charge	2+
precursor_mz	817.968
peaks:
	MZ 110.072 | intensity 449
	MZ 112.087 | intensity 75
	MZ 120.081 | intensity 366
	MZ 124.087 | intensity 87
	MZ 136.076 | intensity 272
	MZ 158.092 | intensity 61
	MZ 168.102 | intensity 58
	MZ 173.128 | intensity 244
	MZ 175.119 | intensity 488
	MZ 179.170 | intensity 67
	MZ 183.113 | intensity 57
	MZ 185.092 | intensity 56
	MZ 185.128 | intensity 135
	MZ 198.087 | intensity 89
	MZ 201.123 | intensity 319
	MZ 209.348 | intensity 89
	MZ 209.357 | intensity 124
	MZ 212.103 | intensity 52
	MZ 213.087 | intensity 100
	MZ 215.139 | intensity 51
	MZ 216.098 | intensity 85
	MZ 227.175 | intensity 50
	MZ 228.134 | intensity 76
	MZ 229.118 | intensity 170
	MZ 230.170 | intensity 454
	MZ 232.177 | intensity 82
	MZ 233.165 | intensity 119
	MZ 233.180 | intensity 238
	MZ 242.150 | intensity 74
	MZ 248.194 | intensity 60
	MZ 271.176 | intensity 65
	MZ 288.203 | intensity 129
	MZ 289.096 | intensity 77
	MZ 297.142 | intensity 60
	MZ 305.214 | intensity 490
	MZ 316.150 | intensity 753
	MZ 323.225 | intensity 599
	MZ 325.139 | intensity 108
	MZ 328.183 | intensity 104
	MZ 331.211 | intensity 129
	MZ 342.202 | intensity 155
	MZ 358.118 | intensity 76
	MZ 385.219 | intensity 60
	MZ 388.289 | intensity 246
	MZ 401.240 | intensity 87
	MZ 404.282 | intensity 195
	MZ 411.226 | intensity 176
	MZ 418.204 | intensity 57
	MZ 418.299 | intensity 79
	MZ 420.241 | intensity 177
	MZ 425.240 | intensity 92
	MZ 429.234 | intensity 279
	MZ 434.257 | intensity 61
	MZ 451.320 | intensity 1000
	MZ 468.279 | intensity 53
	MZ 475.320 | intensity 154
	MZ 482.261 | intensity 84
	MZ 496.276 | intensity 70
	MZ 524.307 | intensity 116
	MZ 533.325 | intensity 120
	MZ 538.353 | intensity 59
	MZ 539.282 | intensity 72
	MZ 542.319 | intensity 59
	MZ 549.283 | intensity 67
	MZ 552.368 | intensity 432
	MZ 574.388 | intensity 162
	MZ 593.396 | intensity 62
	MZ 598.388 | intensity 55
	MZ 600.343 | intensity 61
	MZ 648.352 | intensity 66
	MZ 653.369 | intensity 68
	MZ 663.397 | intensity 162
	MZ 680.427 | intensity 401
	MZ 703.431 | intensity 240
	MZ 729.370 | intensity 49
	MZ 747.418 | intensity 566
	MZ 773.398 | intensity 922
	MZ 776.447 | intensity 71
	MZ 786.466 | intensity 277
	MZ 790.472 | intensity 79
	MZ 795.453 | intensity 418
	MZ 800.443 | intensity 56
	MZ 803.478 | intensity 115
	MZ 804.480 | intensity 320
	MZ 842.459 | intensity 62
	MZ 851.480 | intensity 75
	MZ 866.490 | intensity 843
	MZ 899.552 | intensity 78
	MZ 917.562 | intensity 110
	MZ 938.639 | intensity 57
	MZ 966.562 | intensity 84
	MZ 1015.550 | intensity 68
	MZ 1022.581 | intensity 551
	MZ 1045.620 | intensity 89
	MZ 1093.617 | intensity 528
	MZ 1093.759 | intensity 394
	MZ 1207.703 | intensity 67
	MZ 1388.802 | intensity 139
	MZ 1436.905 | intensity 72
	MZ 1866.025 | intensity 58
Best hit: TVDLLAGVADQTK[TMTpro] (confident, 99%)
Backbone bonds with an ion: 10 of 12; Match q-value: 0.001; Protein match: Calcium-binding mitochondrial carrier protein Aralar1 (SLC25A12, A0A9F2QY69); Residues: 56-68; Taxon: Python bivittatus
Annotated peaks:
ion	m/z
y1	451.320
y2	552.368
y3	680.427
y4	795.453
y5	866.490
y7	1022.581
y8	1093.617
b2	201.123
b3	316.150
b4	429.234
b5	542.319
y3-NH3	663.397
b2-H2O	183.113
b4-H2O	411.226
b5-H2O	524.307
a2	173.128
a4	401.240
internal AGV	228.134
internal LAG	242.150
internal DLL	342.202
intact tag	305.214

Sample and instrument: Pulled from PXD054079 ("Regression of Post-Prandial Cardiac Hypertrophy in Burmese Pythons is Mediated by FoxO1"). Organism of origin: Python bivittatus. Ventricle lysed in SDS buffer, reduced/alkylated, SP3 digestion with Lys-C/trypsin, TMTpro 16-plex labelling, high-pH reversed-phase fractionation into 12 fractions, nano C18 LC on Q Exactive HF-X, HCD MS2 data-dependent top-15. Cleavage enzyme: trypsin. Instrument | Q Exactive HF-X. Note that fragments of known charge are reported as if singly charged.